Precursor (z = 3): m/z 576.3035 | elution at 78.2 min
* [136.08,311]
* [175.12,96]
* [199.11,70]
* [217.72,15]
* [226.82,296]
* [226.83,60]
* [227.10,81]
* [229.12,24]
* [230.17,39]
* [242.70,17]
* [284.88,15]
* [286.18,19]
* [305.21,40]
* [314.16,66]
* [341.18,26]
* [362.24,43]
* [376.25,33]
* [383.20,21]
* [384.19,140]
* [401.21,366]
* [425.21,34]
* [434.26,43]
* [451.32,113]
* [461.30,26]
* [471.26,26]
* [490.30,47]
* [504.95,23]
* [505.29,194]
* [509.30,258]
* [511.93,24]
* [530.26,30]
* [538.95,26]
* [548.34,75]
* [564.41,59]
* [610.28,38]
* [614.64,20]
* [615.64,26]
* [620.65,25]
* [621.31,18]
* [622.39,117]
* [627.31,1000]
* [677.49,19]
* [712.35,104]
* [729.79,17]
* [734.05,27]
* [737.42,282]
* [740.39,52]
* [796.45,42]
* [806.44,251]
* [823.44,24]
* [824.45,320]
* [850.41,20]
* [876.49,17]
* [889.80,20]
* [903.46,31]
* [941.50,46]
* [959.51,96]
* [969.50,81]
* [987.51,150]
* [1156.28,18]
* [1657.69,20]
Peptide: (+304.21)-GFLDSYIPEPER
P(correct): 0.99
Next best: nothing close
Modified residues: a TMTpro tag on the N-terminus; Calculated mass: 1725.8898 Da; Error: -0.7 ppm; Intensity explained: 71%; Bond coverage: 10 of 11; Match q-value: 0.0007; Observed mass: 1725.889 Da; Cleavage: one end was not made by the enzyme
Fragment assignments:
ion	m/z
y1+	175.12
y3+	401.21
y4+	530.26
y5+	627.31
y5++	314.16
y6+	740.39
y7+	903.46
b1+	362.24
b2+	509.30
b3+	622.39
b4+	737.42
b5+	824.45
b6+	987.51
y3-H2O+	383.20
y3-NH3+	384.19
y5-NH3+	610.28
b5-H2O+	806.44
b6-H2O+	969.50
a5+	796.45
a6+	959.51
int. PE-CO	199.11
int. PE	227.10
int. LD	229.12
imm Y	136.08
tag ion	305.21

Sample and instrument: Proteolysis: trypsin. Run on Orbitrap Fusion Lumos.